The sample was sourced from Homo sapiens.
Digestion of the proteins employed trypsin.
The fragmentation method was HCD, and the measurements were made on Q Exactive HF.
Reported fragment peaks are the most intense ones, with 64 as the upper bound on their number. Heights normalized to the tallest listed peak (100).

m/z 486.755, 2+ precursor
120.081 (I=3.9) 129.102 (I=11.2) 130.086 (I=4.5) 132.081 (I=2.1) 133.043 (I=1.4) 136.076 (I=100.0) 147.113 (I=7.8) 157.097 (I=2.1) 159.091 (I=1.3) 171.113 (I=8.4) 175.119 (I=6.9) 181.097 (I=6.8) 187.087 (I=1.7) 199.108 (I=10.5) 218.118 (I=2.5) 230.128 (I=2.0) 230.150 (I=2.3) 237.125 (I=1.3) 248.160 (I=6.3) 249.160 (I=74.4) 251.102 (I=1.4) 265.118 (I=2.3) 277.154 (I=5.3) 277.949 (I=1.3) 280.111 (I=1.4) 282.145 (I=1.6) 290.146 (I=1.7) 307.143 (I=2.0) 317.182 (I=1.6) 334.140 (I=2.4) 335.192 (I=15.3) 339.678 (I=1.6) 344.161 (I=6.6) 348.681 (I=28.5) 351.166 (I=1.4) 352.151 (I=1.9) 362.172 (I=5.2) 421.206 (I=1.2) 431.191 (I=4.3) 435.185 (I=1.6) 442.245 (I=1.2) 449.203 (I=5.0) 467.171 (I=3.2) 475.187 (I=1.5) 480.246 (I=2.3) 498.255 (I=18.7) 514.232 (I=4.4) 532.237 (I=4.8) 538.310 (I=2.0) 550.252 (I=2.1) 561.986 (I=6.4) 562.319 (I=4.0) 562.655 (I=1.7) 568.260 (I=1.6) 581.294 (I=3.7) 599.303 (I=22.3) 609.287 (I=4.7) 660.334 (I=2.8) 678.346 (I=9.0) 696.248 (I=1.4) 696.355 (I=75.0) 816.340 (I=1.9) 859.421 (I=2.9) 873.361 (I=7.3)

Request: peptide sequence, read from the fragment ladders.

The precursor sits at m/z 486.755 with charge 2+, so the neutral mass is 971.495 Da.

We read the y series from the C-terminus, starting from water plus a proton (19.018):
y1 147.113: +128.095 = K
y2 248.160: +101.047 = T
y3 335.192: +87.032 = S
y4 498.255: +163.063 = Y
y5 599.303: +101.048 = T
y6 696.355: +97.052 = P
y7 859.421: +163.066 = Y
Step from the final y ion to the whole peptide (MH+): 113.08 = L/I

The peptide that matches is LYPTYSTK, with a calculated mass of 971.496 Da. Caveat: nothing in these steps tells L from I.

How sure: confident
Fragment assignments:
* 129.102 = y1-H2O
* 130.086 = y1-NH3
* 136.076 = imm. Y
* 147.113 = y1
* 171.113 = int. PT-CO
* 181.097 = int. PT-H2O
* 199.108 = int. PT
* 230.150 = y2-H2O
* 237.125 = int. TY-CO
* 248.160 = y2
* 249.160 = a2
* 251.102 = int. YS
* 265.118 = int. TY
* 277.154 = b2
* 317.182 = y3-H2O
* 334.140 = int. TYS-H2O
* 335.192 = y3
* 339.678 = y6-H2O^2
* 344.161 = int. YPT-H2O
* 348.681 = y6^2
* 352.151 = int. TYS
* 362.172 = int. YPT
* 421.206 = y7-H2O^2
* 449.203 = int. PTYS
* 480.246 = y4-H2O
* 498.255 = y4
* 550.252 = int. PTYST
* 581.294 = y5-H2O
* 599.303 = y5
* 678.346 = y6-H2O
* 696.355 = y6
* 859.421 = y7